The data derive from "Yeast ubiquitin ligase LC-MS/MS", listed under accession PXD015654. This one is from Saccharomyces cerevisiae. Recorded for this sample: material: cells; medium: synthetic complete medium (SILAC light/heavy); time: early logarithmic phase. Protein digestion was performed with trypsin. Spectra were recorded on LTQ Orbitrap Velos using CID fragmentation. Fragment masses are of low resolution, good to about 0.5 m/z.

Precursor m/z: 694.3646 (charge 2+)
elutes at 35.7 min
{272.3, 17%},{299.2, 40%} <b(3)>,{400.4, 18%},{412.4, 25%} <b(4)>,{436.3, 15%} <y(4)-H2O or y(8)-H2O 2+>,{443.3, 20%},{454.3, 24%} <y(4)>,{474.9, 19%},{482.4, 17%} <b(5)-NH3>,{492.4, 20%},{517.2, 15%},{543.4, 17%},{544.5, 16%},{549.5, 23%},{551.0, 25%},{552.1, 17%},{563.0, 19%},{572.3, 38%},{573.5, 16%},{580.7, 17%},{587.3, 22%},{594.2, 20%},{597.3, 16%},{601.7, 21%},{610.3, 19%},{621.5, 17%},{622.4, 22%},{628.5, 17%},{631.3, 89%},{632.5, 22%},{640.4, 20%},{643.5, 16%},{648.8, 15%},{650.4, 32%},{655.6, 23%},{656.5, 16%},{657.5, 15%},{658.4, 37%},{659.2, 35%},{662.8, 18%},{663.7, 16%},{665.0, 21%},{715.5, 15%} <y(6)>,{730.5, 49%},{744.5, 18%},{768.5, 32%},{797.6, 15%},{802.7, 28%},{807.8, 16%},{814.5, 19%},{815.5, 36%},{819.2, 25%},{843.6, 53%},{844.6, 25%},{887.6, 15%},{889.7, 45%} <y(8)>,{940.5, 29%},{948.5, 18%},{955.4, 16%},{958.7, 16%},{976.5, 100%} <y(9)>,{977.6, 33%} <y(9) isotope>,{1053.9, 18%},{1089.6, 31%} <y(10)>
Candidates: {"ANLLSSSNFEATK[Label:13C(6)]": "confident"}
Modified residues: a heavy SILAC label on K13; Molecular formula: C53[13C]6H96N16O22; Calculated monoisotopic mass: 1386.7086 Da; Precursor mass error: +4.3 ppm; Bond coverage: 5 of 12; Protein match: Cytochrome b-c1 complex subunit 1, mitochondrial (COR1, P07256); Location: 129-141; Precursor neutral mass: 1386.715 Da; Order not shown by the fragments: A1-L3, N8-F9, E10-K13